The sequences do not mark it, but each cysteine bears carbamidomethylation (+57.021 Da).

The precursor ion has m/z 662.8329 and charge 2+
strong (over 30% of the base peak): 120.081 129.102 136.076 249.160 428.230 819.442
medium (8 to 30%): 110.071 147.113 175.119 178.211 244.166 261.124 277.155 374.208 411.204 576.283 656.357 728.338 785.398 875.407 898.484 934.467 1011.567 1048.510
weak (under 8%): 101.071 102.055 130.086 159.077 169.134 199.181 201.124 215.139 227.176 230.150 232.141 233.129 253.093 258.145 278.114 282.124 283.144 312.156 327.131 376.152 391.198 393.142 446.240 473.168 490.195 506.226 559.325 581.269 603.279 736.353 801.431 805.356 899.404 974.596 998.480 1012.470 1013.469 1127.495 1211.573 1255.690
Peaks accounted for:
147.11: y1 +K
244.17: y2 +P
446.24: y3 +W[+15.9949]
559.33: y4 +L
819.44: y6 +PY
934.47: y7 +D
1048.51: y8 +N
1211.57: y9 +Y
277.16: b2 +LY
391.20: b3 +N
506.23: b4 +D
603.28: b5 +P
129.10: y1-H2O
130.09: y1-NH3
428.23: y3-H2O
249.16: a2
233.13: internal-PY-CO
261.12: internal-PY
278.11: internal-YN
327.13: internal-NDP
374.21: internal-PYL
376.15: internal-DPY
393.14: internal-YND
490.20: internal-YNDP
576.28: internal-PYLW[+15.9949]
136.08: immonium Y
Matches:
  LYNDPYLW[+15.9949]PK | confident, 99%
Modified residues: oxidation on W8 | Calculated monoisotopic mass: 1323.6499 Da | Intensity explained: 62% | Order taken from the database: none

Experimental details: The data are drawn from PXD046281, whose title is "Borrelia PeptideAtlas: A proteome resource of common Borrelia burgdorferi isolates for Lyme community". Organism: Borreliella burgdorferi. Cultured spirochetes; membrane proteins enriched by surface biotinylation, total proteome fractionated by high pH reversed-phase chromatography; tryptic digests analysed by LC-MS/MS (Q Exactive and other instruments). Conditions of this sample: run type: fraction series; strain: B31-5A4; extract: total proteome, high pH reversed-phase fractionation; fraction: fraction 6.